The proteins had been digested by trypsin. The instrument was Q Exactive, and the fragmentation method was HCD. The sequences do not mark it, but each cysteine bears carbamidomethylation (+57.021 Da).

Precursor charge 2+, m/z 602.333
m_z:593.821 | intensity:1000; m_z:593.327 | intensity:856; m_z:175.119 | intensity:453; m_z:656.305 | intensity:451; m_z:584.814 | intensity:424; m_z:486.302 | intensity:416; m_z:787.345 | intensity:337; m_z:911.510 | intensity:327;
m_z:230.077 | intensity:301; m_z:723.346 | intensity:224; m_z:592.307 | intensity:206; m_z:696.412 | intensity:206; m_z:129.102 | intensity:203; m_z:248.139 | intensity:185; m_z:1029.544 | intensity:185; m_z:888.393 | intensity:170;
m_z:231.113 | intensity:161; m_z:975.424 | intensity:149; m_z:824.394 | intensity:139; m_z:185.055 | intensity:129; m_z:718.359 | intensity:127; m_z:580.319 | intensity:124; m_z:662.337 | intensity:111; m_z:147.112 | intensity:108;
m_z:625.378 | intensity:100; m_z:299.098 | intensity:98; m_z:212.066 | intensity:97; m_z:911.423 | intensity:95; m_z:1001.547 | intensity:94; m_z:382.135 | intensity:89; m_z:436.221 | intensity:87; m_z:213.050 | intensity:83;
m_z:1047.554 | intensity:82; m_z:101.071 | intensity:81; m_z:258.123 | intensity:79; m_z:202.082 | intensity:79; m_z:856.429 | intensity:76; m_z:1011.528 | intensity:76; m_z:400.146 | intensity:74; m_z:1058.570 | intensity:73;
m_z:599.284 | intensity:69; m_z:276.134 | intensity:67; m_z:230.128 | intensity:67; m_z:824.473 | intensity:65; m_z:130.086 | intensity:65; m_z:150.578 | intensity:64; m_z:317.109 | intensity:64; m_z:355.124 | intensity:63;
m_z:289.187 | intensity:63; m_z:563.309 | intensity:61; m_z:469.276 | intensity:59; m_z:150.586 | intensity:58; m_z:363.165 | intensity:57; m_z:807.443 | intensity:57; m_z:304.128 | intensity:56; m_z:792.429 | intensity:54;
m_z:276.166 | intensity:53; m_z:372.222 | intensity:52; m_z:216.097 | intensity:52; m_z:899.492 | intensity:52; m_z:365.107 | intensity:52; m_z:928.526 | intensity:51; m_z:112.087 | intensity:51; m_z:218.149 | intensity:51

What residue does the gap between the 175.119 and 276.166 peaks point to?
gap=101.047; residue=threonine (T); residue mass=101.048

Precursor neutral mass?
1202.651 Da, the result of (m/z minus 1.00728) times 2.

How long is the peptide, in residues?
10 residues.

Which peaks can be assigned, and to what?
101.071	a1
112.087	Imm-R-NH3
175.119	y1
216.097	int(SQ)
248.139	a2
258.123	b2-H2O
276.134	b2
276.166	y2
363.165	b3
372.222	y3-NH3
469.276	y4-NH3
486.302	y4
593.327	precursor-H2O++
593.821	precursor-NH3++
625.378	y5-NH3
696.412	y6-NH3
718.359	b6
824.473	y7-NH3
911.510	y8-NH3
928.526	y8
1001.547	a9
1011.528	b9-H2O
1029.544	b9
1058.570	y9-NH3

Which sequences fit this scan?
QFSQARPLTR
Conf.: confident
Not ruled out: none close
Probable second peptide in the scan: DNSTMGYM[+15.9949]AAK (2+, m/z 602.75): y1 147.112, y2 218.149, b2 230.077, y3 289.187, b3 317.109, y4 436.221, y5 599.284, y6 656.305, y7 787.345, y8 888.393, y9 975.424